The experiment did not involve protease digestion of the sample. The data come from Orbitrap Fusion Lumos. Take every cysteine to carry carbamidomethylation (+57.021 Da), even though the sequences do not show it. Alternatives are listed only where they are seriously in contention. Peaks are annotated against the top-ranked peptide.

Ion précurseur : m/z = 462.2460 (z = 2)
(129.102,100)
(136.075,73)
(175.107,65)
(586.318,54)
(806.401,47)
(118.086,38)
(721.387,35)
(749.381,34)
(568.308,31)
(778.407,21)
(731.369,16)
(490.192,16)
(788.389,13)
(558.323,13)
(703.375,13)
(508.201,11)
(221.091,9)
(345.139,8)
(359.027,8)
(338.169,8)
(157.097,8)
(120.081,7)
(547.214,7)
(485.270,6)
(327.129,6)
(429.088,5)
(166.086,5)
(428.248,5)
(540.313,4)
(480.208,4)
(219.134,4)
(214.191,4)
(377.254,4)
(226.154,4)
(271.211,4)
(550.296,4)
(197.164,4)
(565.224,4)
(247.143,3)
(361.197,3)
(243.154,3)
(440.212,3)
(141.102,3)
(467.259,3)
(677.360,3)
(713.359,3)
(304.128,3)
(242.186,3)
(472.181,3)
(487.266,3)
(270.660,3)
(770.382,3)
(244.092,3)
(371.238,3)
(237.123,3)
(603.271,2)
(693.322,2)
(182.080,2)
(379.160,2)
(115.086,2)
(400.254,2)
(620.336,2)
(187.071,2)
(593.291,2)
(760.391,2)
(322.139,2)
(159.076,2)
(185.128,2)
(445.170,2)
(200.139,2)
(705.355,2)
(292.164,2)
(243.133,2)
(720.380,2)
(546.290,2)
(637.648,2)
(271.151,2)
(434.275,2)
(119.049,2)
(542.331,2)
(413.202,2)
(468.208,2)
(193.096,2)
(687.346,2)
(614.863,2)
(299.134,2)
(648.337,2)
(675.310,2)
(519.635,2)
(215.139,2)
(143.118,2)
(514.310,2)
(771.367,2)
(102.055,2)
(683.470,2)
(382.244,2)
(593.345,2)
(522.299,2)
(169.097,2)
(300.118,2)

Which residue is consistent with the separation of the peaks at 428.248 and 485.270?
A gap of 57.022 fits glycine (G), residue mass 57.021.

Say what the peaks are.
118.09 (y1+ +V), 175.11 (y2+ +G), 338.17 (y3+ +Y), 242.19 (b2+ +KI), 428.25 (b4+ +GE), 485.27 (b5+ +G), 586.32 (b6+ +T), 749.38 (b7+ +Y), 806.40 (b8+ +G), 157.10 (y2-H2O+), 467.26 (b5-H2O+), 568.31 (b6-H2O+), 731.37 (b7-H2O+), 788.39 (b8-H2O+), 214.19 (a2+), 271.21 (a3+), 400.25 (a4+), 558.32 (a6+), 721.39 (a7+), 778.41 (a8+), 159.08 (internal-GT), 187.07 (internal-GE), 193.10 (internal-YG-CO), 221.09 (internal-YG), 244.09 (internal-GEG), 304.13 (internal-GTY-H2O), 322.14 (internal-GTY), 345.14 (internal-GEGT), 379.16 (internal-GTYG), 102.06 (Imm-E), 136.08 (Imm-Y)

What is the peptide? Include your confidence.
  KIGEGTYGV | 99%

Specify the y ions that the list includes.
y1, y2 and y3.

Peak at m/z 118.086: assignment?
What appears at m/z 118.086 is y1+, namely the last residue (V), charge 1+.